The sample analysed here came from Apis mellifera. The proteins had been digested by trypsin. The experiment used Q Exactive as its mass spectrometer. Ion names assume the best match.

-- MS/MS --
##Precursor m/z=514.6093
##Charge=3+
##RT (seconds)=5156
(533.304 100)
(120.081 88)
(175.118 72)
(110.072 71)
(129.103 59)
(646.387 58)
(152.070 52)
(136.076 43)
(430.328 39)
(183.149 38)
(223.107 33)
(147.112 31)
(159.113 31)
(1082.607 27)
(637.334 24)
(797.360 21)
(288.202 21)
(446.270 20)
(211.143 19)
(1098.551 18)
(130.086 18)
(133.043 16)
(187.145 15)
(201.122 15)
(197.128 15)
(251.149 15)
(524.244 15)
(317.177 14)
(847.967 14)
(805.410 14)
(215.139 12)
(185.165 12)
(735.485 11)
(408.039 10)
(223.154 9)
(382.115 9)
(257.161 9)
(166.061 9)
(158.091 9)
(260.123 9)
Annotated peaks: y1 +R (175.118), y4 +ATV (446.270), y5 +S (533.304), y6 +L (646.387), b2 +SL (201.122), b5 +HDA (524.244), b6 +L (637.334), b7 +C[Carbamidomethyl] (797.360), y1-NH3 (158.091), y2-NH3 (257.161), internal-SAT (260.123), Imm-H (110.072), Imm-C(cam) (133.043)
Rank 1: SLHDALC[Carbamidomethyl]VLSATVR
Confidence: 0.99
Modifications: carbamidomethylation on C7 | Chemical formula: C65H112N20O21S | Error: +1.9 ppm | Share of listed intensity explained: 39% | Bonds covered: 8 of 13 | Protein match: T-complex protein 1 subunit beta (409809, A0A7M7R5N3) | Observed mass: 1540.806 Da